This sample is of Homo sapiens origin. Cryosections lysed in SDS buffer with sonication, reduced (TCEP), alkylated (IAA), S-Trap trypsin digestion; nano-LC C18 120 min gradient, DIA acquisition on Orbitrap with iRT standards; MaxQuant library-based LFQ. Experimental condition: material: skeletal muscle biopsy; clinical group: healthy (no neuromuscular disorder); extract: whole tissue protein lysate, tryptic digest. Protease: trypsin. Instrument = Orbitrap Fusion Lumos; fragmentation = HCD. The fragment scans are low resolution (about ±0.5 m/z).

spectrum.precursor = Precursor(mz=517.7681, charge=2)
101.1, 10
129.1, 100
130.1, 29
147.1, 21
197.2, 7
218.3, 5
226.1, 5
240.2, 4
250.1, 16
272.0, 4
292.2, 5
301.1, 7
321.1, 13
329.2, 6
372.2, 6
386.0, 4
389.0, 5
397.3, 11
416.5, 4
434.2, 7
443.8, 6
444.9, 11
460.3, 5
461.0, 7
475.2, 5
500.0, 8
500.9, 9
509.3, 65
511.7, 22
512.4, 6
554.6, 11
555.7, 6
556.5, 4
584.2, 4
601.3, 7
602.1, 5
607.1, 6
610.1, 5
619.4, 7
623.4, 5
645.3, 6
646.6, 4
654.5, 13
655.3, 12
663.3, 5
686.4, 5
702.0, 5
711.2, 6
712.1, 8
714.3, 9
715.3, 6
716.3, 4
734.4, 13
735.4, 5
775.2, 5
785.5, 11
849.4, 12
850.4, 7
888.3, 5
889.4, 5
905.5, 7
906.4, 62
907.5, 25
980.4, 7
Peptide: KGDATQLACK
How sure: near certain
PTMs: none | Chemical formula: C42H75N13O15S | Backbone bonds with an ion: 8 of 9 | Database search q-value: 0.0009 | Protein match: Titin (TTN, Q8WZ42) | Residues: 5240-5249 | Taxon: Homo sapiens | Observed mass: 1033.522 Da
Peak identities:
- 129.1: y1-H2O+
- 906.4: y9+
- 907.5: y9+ M+1
- 147.1: y1+
- 250.1: y2+
- 734.4: y7+
- 321.1: y3+
- 849.4: y8+
- 785.5: b8+
- 444.9: b9++ or y9-H2O++
- 101.1: a1+
- 714.3: b7+
- 434.2: y4+
- 301.1: b3+
- 601.3: b6+
- 850.4: y8+ M+1
- 645.3: y6-H2O+
- 372.2: b4+
- 735.4: y7+ M+1
- 663.3: y6+
- 686.4: a7+
- 584.2: b6-NH3+